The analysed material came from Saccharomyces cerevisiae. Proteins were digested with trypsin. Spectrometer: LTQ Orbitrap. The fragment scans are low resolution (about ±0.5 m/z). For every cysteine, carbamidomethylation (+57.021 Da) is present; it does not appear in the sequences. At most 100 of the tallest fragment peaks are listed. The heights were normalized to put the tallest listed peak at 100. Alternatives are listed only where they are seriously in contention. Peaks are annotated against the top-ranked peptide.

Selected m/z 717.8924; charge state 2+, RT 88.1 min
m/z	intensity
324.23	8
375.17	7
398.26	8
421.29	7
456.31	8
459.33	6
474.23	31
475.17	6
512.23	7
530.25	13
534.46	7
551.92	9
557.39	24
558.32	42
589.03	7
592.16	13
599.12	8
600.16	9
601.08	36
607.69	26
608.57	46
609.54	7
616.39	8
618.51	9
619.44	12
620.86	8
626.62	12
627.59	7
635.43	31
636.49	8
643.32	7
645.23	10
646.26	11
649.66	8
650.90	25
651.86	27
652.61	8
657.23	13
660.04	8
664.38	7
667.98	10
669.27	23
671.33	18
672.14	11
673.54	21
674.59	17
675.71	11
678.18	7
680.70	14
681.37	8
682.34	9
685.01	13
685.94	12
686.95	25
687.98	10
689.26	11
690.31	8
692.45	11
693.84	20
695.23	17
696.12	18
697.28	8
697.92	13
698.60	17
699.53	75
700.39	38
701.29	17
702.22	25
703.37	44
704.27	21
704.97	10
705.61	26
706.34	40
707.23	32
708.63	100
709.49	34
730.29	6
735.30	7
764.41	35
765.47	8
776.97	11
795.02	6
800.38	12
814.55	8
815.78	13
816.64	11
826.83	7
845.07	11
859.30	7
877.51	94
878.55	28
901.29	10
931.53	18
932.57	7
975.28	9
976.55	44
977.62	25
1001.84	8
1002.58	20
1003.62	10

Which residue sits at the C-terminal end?
R = arginine.

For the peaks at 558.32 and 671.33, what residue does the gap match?
The two peaks differ by 113.01; this matches leucine or isoleucine (L/I), residue mass 113.08.

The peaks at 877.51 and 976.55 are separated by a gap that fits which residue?
The observed gap, 99.04, agrees with the residue mass of valine (V), 99.07.

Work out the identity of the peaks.
- 421.29: y3 +FVR
- 534.46: y4 +L
- 635.43: y5 +T
- 764.41: y6 +E
- 877.51: y7 +L
- 976.55: y8 +V
- 601.08: y10 2+ +SH
- 459.33: b4
- 558.32: b5 +V
- 671.33: b6 +L
- 800.38: b7 +E
- 530.25: a5
- 643.32: a6
- 708.63: precursor-H2O 2+
- 765.47: y6 13C
- 878.55: y7 13C
- 977.62: y8 13C

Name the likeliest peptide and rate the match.
YASHVLETLFVR (confidence 0.99)